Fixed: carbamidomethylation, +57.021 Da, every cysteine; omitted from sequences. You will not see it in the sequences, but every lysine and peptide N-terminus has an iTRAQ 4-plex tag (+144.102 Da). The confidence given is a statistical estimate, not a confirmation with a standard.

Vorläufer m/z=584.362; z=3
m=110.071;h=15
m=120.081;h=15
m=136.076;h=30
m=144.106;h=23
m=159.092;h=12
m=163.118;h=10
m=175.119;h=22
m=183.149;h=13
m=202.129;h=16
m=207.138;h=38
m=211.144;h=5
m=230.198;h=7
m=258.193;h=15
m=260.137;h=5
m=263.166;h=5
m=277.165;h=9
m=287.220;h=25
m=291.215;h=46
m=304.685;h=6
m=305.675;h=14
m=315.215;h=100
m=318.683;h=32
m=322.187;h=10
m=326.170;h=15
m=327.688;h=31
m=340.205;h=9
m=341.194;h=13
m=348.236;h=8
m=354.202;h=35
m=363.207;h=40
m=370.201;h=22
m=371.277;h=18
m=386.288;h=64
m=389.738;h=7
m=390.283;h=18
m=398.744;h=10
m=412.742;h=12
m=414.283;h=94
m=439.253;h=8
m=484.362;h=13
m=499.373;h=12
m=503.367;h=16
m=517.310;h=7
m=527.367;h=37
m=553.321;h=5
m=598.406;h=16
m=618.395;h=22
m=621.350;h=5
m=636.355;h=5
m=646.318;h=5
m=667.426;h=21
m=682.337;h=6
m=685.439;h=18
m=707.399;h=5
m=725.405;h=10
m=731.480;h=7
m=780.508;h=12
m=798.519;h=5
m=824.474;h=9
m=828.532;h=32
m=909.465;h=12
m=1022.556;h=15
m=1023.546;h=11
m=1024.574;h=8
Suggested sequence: GLTHTAVVPLDLVK
Estimated confidence: 99%
Modifications: only the fixed ones | Elemental formula: C75[13C]6H139N19[15N]2O21 | Monoisotopic mass: 1750.0596 Da | Taxon: Mus musculus | Observed mass: 1750.064 Da | Specificity: one end was not made by the enzyme
Peaks accounted for: {"y1": 291.215, "y2": 390.283, "y3": 503.367, "y4": 618.395, "y5": 731.480, "y6": 828.532, "b1": 202.129, "b2": 315.215, "b4": 553.321, "b4++": 277.165, "b5++": 327.688, "b6": 725.405, "b6++": 363.207, "b7": 824.474, "b7++": 412.742, "b5-H2O": 636.355, "b5-H2O++": 318.683, "b6-H2O": 707.399, "b6-H2O++": 354.202, "a2": 287.220, "internal PL-CO": 183.149, "internal PL": 211.144, "internal PLD": 326.170, "internal PLDL": 439.253, "H immonium": 110.071}

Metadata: Sample from Mus musculus. Peptides were produced with trypsin as the protease. Data acquired on Q Exactive.